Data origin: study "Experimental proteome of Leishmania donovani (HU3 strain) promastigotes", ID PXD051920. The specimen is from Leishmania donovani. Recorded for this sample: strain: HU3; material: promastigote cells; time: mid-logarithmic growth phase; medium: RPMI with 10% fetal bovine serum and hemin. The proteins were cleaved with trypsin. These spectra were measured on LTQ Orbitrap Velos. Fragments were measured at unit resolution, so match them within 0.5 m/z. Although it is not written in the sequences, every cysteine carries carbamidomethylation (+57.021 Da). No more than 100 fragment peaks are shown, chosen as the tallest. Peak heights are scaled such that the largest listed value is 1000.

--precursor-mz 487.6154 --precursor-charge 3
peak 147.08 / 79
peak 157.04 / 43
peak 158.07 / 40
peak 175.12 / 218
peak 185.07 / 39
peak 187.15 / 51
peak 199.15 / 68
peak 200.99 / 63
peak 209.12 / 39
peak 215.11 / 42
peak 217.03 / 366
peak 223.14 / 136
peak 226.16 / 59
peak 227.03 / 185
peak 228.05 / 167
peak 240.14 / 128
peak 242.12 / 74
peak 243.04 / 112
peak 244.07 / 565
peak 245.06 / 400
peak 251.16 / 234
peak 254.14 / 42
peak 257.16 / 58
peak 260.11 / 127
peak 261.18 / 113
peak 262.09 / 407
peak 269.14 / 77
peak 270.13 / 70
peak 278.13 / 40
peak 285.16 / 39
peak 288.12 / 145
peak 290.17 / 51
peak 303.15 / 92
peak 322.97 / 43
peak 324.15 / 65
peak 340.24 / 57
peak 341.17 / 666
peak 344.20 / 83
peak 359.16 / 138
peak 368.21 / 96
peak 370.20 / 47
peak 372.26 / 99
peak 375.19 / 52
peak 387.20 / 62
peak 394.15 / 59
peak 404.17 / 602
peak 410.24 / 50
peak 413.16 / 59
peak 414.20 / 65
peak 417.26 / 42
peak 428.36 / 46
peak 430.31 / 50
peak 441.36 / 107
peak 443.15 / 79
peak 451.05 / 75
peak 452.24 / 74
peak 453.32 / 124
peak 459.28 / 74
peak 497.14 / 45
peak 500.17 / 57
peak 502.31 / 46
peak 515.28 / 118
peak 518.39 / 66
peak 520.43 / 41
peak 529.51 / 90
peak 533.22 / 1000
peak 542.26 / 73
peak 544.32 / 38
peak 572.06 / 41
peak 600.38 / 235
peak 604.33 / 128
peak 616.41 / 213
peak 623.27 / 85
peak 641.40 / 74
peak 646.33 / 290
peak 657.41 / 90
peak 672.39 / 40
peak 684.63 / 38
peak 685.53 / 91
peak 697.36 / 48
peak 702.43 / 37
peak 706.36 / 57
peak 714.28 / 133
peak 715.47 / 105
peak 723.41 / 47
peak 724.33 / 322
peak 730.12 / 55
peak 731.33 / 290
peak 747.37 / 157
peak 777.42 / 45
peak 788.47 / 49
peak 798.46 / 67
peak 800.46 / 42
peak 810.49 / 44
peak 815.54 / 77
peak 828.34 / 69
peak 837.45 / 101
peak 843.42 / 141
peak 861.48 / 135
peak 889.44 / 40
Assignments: [(175.12, "y1"), (303.15, "y2"), (404.17, "y3"), (533.22, "y4"), (646.33, "y5"), (747.37, "y6"), (861.48, "y8"), (257.16, "b2"), (251.16, "b4++"), (600.38, "b5"), (657.41, "b6"), (714.28, "b7"), (815.54, "b8"), (529.51, "b10++"), (157.04, "y1-H2O"), (285.16, "y2-H2O"), (515.28, "y4-H2O"), (843.42, "y8-H2O"), (240.14, "b2-NH3")]
Hits:
1) KKPFVGGTLETQR (confidence 99%)
Elemental formula: C65H109N19O19 | Precursor error: +6.6 ppm | Share of listed intensity explained: 32% | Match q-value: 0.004